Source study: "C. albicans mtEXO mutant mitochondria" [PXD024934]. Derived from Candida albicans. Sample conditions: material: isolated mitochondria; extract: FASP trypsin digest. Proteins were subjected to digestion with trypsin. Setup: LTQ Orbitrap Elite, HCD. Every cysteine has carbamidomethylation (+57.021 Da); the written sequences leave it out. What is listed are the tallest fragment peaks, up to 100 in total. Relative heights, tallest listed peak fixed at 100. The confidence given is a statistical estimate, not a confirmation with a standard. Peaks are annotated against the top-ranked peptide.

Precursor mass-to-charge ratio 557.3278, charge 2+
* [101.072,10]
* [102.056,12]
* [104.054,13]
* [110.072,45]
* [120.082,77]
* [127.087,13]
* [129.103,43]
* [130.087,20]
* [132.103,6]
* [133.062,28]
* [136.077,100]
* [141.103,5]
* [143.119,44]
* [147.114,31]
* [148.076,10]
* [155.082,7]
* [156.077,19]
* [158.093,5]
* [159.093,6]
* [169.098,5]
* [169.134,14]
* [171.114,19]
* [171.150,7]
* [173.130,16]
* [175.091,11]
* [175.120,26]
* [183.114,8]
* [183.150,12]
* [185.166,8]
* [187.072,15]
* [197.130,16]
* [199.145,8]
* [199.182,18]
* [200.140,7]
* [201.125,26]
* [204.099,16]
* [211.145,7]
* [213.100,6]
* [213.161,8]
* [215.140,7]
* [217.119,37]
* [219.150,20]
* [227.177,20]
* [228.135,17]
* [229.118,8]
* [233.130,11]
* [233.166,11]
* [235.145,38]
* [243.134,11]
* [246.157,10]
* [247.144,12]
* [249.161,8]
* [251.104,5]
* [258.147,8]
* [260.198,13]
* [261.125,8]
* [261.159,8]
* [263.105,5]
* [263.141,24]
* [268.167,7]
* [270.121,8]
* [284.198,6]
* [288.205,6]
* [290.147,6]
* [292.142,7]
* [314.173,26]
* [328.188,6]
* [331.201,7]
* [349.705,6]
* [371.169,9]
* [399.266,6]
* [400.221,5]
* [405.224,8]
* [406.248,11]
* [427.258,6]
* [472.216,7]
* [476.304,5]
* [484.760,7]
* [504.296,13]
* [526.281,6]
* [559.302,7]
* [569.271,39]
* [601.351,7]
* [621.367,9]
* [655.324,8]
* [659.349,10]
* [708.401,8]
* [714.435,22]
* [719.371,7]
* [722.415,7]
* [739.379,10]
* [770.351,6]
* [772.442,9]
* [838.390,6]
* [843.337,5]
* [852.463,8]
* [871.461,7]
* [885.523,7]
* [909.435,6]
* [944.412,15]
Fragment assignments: y1 133.062, y2 204.099, y4 400.221, b2 155.082, b3 292.142, b4 405.224, b5 504.296, b6 601.351, b7 714.435, b8^2 406.248, y2-NH3 187.072, a2 127.087, a5 476.304, imm. H 110.072
Peptide: GPHIVPLPVAN
How sure: good
Mods: none | Elemental formula: C52H84N14O13 | Calculated monoisotopic mass: 1112.6342 Da | Mass error: +6.1 ppm | Explained intensity: 15% | Bonds covered: 9 of 10 | Taxon: Candida albicans | Specificity: one end was not made by the enzyme